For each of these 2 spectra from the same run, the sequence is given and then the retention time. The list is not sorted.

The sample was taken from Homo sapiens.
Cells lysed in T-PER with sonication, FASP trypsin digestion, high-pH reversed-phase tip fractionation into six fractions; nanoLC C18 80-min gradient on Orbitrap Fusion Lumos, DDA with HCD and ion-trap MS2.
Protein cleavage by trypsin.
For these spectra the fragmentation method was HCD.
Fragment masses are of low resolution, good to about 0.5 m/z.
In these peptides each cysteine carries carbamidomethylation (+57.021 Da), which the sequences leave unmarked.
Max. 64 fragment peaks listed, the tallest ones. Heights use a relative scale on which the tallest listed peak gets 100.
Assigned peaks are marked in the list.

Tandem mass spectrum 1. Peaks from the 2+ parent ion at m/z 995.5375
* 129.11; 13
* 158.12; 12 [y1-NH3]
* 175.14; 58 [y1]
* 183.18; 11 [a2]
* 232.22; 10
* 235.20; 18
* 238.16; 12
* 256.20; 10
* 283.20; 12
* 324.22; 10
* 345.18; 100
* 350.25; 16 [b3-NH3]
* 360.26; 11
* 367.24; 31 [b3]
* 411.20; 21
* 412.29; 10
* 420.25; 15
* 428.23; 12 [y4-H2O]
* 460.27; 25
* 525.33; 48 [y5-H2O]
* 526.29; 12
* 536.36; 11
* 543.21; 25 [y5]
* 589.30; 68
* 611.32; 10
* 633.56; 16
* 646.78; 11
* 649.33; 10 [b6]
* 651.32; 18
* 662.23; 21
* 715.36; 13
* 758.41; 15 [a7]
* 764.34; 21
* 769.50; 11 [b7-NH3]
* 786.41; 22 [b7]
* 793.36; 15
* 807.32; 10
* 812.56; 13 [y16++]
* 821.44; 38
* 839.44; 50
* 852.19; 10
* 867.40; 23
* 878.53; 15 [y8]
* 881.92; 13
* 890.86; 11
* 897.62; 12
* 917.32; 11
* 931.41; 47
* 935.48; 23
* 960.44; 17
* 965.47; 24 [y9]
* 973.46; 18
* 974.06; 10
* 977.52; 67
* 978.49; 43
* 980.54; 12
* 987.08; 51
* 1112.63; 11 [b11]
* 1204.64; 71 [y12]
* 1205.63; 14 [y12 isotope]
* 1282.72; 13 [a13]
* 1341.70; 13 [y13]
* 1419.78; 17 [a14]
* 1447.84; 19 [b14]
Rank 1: PIRPGQHPAASPTHPSAIR
Reliability: 99%
Eluted at 17.5 min

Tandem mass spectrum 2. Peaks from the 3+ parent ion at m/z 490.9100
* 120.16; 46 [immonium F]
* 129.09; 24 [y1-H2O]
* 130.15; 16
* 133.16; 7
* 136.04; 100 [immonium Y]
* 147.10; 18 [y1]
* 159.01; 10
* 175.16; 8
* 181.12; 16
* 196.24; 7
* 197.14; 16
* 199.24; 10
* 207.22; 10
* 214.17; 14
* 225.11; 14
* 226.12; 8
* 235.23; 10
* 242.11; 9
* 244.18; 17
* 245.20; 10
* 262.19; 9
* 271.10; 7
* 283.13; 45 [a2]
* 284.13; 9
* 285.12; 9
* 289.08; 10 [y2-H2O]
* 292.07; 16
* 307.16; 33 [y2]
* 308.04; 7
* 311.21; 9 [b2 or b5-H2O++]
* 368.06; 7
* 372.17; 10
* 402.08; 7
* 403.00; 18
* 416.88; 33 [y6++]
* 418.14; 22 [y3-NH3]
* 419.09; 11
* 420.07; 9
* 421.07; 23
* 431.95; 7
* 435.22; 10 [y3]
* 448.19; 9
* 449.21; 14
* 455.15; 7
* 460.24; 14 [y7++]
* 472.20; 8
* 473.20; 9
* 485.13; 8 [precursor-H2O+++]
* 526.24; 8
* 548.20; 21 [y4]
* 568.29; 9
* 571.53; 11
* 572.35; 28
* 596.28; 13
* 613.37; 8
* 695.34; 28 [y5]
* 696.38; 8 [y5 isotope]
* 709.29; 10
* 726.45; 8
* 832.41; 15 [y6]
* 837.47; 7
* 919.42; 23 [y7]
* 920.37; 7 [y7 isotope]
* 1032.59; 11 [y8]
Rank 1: FYQLSHFLQCK
Reliability: 99%
Eluted at 56.6 min